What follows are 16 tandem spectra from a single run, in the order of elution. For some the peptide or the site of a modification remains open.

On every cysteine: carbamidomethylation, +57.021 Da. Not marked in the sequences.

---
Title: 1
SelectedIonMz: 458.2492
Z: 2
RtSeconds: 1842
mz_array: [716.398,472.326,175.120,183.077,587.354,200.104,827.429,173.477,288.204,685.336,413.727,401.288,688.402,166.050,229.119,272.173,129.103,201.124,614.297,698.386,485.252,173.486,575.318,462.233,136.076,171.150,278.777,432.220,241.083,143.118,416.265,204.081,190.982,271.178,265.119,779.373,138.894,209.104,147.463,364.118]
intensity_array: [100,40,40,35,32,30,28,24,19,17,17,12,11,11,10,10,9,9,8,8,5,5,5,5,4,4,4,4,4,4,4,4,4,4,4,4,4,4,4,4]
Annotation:
* 716.398 = y6
* 472.326 = y4
* 175.120 = y1
* 183.077 = b2-NH3
* 587.354 = y5
* 200.104 = b2
* 827.429 = y7-NH3
* 288.204 = y2
* 413.727 = y7-H2O^2
* 401.288 = y3
* 698.386 = y6-H2O
* 271.178 = y2-NH3
Suggested sequence: AQEDALLR
Certainty: very high, 99%

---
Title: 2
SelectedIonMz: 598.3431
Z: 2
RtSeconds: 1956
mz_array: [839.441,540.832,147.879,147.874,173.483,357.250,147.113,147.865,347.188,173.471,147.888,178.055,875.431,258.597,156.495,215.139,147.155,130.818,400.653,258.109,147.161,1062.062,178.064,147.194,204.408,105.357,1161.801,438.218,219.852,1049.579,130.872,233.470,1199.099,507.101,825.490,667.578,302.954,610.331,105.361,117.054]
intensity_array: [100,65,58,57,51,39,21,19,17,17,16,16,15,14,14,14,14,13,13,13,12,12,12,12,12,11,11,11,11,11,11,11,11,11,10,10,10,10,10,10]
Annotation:
* 839.441 = b8
* 540.832 = y10^2
* 357.250 = y3
* 147.113 = y1
* 347.188 = b7-H2O^2
* 1049.579 = b10
* 825.490 = y8
* 610.331 = b6
Suggested sequence: DVRPAATQPLK
Certainty: very high, 99%

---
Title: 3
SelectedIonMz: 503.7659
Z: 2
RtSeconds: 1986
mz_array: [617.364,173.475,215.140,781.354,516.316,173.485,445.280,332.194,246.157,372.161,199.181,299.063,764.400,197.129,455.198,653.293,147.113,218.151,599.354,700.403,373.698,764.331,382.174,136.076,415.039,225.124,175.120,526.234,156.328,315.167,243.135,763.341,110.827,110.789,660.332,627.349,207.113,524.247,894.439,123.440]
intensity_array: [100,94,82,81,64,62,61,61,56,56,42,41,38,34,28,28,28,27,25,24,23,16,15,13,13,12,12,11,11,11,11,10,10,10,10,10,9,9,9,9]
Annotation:
* 617.364 = y6
* 215.140 = a2
* 516.316 = y5
* 445.280 = y4
* 332.194 = y3
* 372.161 = b3-H2O
* 764.400 = y7
* 147.113 = y1
* 218.151 = y2
* 599.354 = y6-H2O
* 700.403 = y7-CH4SO
* 373.698 = y7-H2O^2
* 225.124 = b2-H2O
* 315.167 = y3-NH3
* 243.135 = b2
Suggested sequence: ELM[+15.9949]TAINAK
Certainty: very high, 99%
Likely interfering peptide: LLQEYDAR [z=2] - y1 175.120, y2 246.157, y4 524.247, y5 653.293, y6 781.354, y7 894.439

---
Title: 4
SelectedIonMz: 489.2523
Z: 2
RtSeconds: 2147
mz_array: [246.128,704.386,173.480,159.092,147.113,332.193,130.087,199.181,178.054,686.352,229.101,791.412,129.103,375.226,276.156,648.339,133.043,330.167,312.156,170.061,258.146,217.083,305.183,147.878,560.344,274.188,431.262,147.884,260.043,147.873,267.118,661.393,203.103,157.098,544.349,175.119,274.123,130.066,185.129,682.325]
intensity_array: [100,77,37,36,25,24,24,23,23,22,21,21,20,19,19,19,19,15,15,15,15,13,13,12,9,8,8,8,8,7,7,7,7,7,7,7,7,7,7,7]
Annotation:
* 246.128 = a2
* 704.386 = y6
* 147.113 = y1
* 130.087 = y1-NH3
* 129.103 = y1-H2O
* 375.226 = y3
* 276.156 = y2
* 133.043 = a1
* 330.167 = int IDT
* 312.156 = int IDT-H2O
* 258.146 = y2-H2O
* 217.083 = int DT
* 274.123 = b2
Suggested sequence: CIDTLVEK
Certainty: very high, 99%

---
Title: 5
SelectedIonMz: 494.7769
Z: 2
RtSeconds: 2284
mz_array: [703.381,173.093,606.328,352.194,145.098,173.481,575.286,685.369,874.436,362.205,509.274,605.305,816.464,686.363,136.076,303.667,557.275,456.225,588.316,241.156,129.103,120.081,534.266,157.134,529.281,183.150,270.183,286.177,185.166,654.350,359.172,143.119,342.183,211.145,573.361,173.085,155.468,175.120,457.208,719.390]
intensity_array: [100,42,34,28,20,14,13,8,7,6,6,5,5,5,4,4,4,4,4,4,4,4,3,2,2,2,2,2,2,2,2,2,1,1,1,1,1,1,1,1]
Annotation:
* 703.381 = y6
* 173.093 = b2
* 606.328 = y5
* 352.194 = y6^2
* 145.098 = a2
* 685.369 = y6-H2O
* 362.205 = y3
* 509.274 = y4
* 816.464 = y7
* 303.667 = y5^2
* 557.275 = int PPFNT
* 456.225 = int PPFN
* 588.316 = y5-H2O
* 129.103 = y1-H2O
* 120.081 = F immonium
* 183.150 = int IP-CO
* 286.177 = b3
* 359.172 = int PFN
* 342.183 = int PPF
* 211.145 = int IP
Suggested sequence: TAIPPFNTK
Certainty: very high, 99%

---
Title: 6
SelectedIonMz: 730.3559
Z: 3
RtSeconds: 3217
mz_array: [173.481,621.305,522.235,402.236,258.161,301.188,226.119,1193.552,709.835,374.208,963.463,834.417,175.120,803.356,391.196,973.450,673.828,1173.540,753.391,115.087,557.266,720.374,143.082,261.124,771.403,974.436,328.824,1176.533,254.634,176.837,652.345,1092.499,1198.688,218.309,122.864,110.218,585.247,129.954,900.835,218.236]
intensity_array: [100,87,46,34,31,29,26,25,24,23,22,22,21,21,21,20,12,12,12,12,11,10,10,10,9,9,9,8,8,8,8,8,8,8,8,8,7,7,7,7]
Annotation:
* 621.305 = y5
* 522.235 = y4
* 226.119 = int PQ
* 1193.552 = y10
* 709.835 = y12^2
* 963.463 = y8
* 834.417 = y7
* 175.120 = y1
* 391.196 = y3
* 753.391 = b9-H2O
* 115.087 = a2
* 557.266 = b7
* 720.374 = y6
* 143.082 = b2
* 771.403 = b9
* 1176.533 = y10-NH3
* 652.345 = b8-H2O
* 1092.499 = y9
Suggested sequence: AAGQGATLTPQTEENVVMSER
Certainty: very high, 99%
Likely interfering peptide: IPYINEACPTPGK [z=2] - y3 301.188, b3 374.208, y4 402.236, y9 973.450

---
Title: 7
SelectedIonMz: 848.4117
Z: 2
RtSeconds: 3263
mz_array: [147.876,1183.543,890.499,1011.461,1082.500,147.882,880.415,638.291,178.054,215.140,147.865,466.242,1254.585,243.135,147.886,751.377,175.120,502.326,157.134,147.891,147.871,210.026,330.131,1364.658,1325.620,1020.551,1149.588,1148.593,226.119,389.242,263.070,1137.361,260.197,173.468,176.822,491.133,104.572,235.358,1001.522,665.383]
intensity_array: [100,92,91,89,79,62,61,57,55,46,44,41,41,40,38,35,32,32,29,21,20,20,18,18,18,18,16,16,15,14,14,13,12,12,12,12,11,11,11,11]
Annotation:
* 890.499 = y7
* 502.326 = y4
* 157.134 = a2
* 1364.658 = y11
* 1149.588 = y9 isotope
* 1148.593 = y9
* 389.242 = y3
* 260.197 = y2
* 1001.522 = y8-H2O
* 665.383 = y5
Suggested sequence: LAM[+15.9949]DTEEPQYLELK
Certainty: very high, 99%
Likely interfering peptide: LEEAATAMELGDYQR [z=2] - y1 175.120, b2 243.135, y3 466.242, y5 638.291, y6 751.377, y7 880.415, y8 1011.461, y9 1082.500, y10 1183.543, y11 1254.585, y12 1325.620

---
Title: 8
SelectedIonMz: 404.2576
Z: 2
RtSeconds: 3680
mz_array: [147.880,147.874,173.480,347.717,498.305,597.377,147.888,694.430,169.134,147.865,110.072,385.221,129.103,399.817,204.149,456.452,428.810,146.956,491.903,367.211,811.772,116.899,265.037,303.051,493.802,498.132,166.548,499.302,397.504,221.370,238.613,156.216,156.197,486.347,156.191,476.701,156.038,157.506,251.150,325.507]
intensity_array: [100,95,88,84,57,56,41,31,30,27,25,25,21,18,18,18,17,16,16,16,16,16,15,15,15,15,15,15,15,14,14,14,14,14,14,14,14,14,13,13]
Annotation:
* 347.717 = y6^2
* 498.305 = y4
* 597.377 = y5
* 694.430 = y6
* 110.072 = H immonium
* 385.221 = y3
* 129.103 = y1-H2O
* 367.211 = y3-H2O
Suggested sequence: LPVLHTK
Certainty: very high, 98%

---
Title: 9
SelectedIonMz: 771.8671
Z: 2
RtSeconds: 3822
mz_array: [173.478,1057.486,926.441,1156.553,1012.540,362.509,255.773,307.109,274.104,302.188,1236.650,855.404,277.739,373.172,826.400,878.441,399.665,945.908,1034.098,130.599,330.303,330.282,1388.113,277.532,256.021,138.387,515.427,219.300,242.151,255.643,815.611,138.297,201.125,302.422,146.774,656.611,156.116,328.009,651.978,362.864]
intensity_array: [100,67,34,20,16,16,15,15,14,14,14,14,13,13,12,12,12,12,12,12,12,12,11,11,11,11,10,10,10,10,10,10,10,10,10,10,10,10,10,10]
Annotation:
* 1057.486 = y8
* 926.441 = y7
* 1156.553 = y9
* 274.104 = int SGE
* 855.404 = y6
* 373.172 = int SGEV
* 201.125 = b2
Suggested sequence: ISGEVMAEYMEKR
Certainty: high, 90%

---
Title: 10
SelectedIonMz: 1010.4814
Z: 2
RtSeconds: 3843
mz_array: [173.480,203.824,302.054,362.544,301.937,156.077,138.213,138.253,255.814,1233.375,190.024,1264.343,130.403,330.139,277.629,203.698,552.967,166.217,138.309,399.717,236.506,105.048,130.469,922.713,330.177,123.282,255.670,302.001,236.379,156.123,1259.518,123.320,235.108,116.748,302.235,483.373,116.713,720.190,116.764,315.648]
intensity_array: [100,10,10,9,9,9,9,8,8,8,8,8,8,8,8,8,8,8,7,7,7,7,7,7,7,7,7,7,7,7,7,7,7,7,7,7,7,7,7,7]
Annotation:
* 235.108 = b2
Suggested sequence: SFVYAASSSTYGDEPTLPK
Certainty: low, 60%
Alternatives: other - low, 40%

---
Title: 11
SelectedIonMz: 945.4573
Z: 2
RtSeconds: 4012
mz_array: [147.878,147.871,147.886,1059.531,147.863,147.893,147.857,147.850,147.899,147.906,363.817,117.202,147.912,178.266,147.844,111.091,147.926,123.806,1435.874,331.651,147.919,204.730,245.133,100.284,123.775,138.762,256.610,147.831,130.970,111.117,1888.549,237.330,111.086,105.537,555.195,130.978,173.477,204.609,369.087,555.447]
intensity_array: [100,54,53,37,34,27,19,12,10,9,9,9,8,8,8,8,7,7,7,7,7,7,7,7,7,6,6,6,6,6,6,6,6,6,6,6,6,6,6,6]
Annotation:
* 1059.531 = y10
* 245.133 = b2
Suggested sequence: MLLAADSEPDMAGNVVTR
Certainty: low, 60%
Alternatives: other - low, 40%

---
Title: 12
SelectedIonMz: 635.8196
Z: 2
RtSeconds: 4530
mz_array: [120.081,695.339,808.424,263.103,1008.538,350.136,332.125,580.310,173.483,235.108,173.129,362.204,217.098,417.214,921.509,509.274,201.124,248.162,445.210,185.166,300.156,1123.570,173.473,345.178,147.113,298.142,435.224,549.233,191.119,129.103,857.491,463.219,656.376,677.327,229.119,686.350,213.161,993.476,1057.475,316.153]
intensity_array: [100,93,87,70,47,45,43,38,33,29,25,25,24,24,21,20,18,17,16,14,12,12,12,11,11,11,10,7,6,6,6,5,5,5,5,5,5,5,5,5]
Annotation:
* 120.081 = F immonium
* 695.339 = y6
* 808.424 = y7
* 263.103 = b2
* 1008.538 = y9
* 350.136 = b3
* 332.125 = b3-H2O
* 580.310 = y5
* 235.108 = a2
* 173.129 = int SL-CO
* 362.204 = y3
* 921.509 = y8
* 509.274 = y4
* 201.124 = int SL
* 248.162 = y2
* 445.210 = b4-H2O
* 300.156 = int IDA
* 1123.570 = y10
* 345.178 = y3-NH3
* 147.113 = y1
* 298.142 = int DSL-H2O
* 435.224 = a4
* 129.103 = y1-H2O
* 463.219 = b4
* 677.327 = y6-H2O
* 229.119 = int ID
* 316.153 = int DSL
Suggested sequence: FDSLIDAFNTK
Certainty: very high, 99%

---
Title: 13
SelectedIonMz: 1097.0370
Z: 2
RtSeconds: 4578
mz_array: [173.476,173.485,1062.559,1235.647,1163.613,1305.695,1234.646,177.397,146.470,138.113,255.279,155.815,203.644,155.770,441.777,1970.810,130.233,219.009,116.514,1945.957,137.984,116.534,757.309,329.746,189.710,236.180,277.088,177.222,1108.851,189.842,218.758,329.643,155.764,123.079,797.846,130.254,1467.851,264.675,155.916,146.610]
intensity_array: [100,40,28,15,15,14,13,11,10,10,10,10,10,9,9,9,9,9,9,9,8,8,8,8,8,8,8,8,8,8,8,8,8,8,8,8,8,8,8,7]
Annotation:
* 1062.559 = y10
* 1235.647 = y12 isotope
* 1163.613 = y11
* 1305.695 = y13
* 1234.646 = y12
* 757.309 = b8-H2O
Suggested sequence: TGEVDDASLAATPALFTTDAAR
Certainty: low, 60%
Alternatives: other - low, 40%

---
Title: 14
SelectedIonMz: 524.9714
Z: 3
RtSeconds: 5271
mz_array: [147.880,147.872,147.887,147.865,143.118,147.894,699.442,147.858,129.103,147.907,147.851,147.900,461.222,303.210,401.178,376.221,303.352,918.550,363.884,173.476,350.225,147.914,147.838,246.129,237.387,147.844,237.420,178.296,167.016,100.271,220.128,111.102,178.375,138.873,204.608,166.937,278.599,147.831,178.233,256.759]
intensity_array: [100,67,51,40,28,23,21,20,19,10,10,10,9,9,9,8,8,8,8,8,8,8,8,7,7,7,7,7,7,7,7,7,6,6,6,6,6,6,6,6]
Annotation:
* 143.118 = a2
* 699.442 = y6
* 129.103 = y1-H2O
* 376.221 = y3
* 350.225 = y6^2
Suggested sequence: GIIEDKFAPIITQK
Certainty: low, 60%
Alternatives: other - low, 40%

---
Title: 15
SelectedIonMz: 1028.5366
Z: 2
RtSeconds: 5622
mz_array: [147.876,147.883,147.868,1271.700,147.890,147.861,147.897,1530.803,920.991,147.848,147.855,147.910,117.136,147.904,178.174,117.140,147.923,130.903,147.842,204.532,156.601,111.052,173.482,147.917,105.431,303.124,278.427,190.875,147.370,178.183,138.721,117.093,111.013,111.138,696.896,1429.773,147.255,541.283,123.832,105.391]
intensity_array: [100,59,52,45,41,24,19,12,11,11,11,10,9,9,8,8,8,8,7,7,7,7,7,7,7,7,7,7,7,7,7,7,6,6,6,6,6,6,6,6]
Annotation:
* 1271.700 = y12
* 1530.803 = y15
* 920.991 = y19^2
* 1429.773 = y14
Suggested sequence: SQPGGVTSAPFNPVAVAVAMR
Certainty: low, 60%
Alternatives: other - low, 40%

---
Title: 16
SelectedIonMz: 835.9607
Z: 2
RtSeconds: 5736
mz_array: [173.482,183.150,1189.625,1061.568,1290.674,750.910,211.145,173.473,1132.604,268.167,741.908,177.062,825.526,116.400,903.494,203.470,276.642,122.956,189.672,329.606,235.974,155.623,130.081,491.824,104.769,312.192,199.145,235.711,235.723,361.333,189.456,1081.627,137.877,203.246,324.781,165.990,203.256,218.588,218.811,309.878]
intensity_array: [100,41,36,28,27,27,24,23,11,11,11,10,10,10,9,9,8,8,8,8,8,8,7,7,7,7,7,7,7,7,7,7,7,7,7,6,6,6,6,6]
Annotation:
* 1189.625 = y12
* 1061.568 = y10
* 1290.674 = y13
* 750.910 = y15^2
* 1132.604 = y11
* 268.167 = b3
* 741.908 = y15-H2O^2
* 903.494 = y8
* 312.192 = int PLT
Suggested sequence: GLPLTGAGTLMVQGDLK
Certainty: high, 90%

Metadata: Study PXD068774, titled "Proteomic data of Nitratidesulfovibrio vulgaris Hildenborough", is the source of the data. Sampled organism(s): Nitratidesulfovibrio vulgaris str. Hildenborough. Sample conditions: strain: Hildenborough DSM 644; material: whole cell pellet; treatment: no sulfamethoxazole; dose: 0 µM; medium: hydrogen, acetate, sulfate; time: day 31, late stationary phase; extract: tryptic digest of crude extract. Digested with trypsin. These are HCD spectra acquired on Orbitrap Fusion.